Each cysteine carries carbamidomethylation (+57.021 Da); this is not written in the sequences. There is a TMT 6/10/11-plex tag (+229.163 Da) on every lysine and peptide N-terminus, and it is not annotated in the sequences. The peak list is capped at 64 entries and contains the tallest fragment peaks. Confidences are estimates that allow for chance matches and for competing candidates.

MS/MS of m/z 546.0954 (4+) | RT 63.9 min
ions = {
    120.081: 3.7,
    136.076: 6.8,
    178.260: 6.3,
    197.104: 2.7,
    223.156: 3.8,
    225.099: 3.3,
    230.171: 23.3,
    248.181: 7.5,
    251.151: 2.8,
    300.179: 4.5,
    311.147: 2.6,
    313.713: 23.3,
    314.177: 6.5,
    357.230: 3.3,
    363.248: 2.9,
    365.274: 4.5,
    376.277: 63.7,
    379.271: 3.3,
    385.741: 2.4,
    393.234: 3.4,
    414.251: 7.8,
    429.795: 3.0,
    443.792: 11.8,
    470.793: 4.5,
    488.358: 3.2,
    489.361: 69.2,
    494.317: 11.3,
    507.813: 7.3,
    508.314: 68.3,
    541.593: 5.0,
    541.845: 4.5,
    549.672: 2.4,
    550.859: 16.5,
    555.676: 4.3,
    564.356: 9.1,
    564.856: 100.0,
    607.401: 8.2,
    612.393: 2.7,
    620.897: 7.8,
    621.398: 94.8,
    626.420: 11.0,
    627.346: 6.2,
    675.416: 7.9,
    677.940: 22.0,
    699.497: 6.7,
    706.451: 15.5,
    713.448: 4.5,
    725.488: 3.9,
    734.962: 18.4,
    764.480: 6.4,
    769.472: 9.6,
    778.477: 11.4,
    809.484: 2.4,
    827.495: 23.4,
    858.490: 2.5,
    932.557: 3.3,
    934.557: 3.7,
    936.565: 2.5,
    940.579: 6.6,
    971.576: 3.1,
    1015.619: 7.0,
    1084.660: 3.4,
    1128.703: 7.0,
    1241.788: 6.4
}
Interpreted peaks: 197.104 [internal SH-CO] | 223.156 [internal HL-CO] | 225.099 [internal SH] | 230.171 [intact tag] | 251.151 [internal HL] | 313.713 [y3²⁺] | 357.230 [y4²⁺] | 376.277 [y1] | 379.271 [b3²⁺] | 385.741 [y5²⁺] | 414.251 [y6²⁺] | 443.792 [b4²⁺] | 470.793 [y7²⁺] | 489.361 [y2] | 508.314 [b5²⁺] | 541.593 [parent-H2O⁴⁺] | 541.845 [parent-H2O⁴⁺ 13C] | 564.856 [b6²⁺] | 612.393 [b7-H2O²⁺] | 621.398 [b7²⁺] | 626.420 [y3] | 677.940 [b8²⁺] | 706.451 [b9²⁺] | 713.448 [y4] | 734.962 [b10²⁺] | 778.477 [b11²⁺] | 809.484 [y6-H2O] | 827.495 [y6] | 940.579 [y7] | 1015.619 [b5] | 1128.703 [b6] | 1241.788 [b7]
First choice: KGLEELLIGGSHLK (prob. 99%)
Mods: only the fixed ones | Elemental formula: C91[13C]12H176N21[15N]3O26 | Monoisotopic mass: 2180.3501 Da | Explained intensity: 78% | Cleavages seen: 11 of 13 | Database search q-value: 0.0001 | Neutral mass: 2180.352 Da | Order taken from the database: K1-L3

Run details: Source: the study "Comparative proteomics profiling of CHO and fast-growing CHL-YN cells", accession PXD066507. Species of origin: Cricetulus griseus. Experimental condition: tmt channels: CHO-K1-IgG cells, CHL-YN-IgG cells, lung tissue (triplicates); fraction: 24. Proteolysis: trypsin. Acquisition details: instrument Orbitrap Fusion Lumos, fragmentation HCD.